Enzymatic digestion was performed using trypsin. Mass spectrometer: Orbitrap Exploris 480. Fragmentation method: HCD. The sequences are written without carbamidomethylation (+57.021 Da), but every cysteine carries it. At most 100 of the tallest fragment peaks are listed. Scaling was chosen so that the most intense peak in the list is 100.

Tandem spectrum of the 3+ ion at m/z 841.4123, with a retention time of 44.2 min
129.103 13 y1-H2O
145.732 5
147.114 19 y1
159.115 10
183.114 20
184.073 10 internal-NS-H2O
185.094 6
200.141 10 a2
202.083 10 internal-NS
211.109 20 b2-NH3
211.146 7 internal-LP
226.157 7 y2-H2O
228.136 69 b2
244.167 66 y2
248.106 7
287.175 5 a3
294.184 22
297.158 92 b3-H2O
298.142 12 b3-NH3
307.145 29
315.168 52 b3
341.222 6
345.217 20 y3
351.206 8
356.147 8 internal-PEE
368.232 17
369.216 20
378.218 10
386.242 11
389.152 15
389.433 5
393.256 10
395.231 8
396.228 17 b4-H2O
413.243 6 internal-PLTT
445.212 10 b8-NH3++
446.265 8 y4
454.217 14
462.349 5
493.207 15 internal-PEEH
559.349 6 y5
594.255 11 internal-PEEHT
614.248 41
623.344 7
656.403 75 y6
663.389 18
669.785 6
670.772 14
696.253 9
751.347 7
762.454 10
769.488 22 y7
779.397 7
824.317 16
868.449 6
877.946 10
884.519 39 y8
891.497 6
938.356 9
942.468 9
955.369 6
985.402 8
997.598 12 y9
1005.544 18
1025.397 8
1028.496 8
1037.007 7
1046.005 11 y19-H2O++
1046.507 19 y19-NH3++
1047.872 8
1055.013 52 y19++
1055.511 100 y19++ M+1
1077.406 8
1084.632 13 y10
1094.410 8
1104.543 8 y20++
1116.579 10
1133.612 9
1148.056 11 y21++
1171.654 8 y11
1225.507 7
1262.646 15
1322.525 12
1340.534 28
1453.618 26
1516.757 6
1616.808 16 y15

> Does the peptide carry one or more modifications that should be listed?
No, there is none to report.

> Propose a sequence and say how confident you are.
LNSVPEEHTDDNSSIDLPLTTPK (confident, 99%)

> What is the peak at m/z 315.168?
That's b3 at m/z 315.168, in other words the first 3 residues (LNS), charge 1+.